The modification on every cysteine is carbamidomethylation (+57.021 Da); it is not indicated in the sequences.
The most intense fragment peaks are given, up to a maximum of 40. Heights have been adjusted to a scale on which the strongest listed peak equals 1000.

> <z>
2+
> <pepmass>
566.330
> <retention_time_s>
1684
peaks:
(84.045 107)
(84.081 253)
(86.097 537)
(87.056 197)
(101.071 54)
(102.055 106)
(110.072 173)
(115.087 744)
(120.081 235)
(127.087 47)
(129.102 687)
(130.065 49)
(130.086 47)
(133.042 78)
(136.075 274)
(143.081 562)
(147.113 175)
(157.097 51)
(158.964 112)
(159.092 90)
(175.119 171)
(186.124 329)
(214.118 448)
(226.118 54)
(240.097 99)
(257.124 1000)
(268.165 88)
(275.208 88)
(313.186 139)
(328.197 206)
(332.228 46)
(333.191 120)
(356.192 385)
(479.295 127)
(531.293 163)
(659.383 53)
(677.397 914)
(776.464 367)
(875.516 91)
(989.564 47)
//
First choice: (+43.01)-VNVVPTFGKK
Confidence: 0.99
Other candidates: -
PTMs: carbamylation on the N-terminus; Formula: C52H86N14O14; Matched intensity: 78%; Bond coverage: 8 of 9; Taxon: Homo sapiens; Observed mass: 1130.645 Da
Assigned peaks: b2 257.124; y6 677.397; a1 115.087; y1-H2O 129.102; b1 143.081; int. NV 214.118; b3 356.192; y7 776.464; int. GK 186.124; imm K-NH3 84.081; imm F 120.081; a3 328.197; imm N 87.056; y1 147.113; int. PTFGK 531.293; int. NVV 313.186; y4 479.295; int. FGK 333.191; b2-NH3 240.097; y2 275.208; y6-H2O 659.383; y1-NH3 130.086; y3 332.228

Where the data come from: Material from Homo sapiens was analysed. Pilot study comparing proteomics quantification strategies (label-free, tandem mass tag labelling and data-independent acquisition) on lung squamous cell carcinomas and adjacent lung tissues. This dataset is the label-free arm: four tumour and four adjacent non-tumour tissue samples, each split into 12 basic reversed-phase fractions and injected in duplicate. Recorded for this sample: material: lung tissue; clinical group: lung squamous cell carcinoma tumor; method: label-free LC-MS/MS, Q Exactive, basic reversed-phase fractionation; fraction: bRPLC fraction 12. Note that fragmentation was by HCD.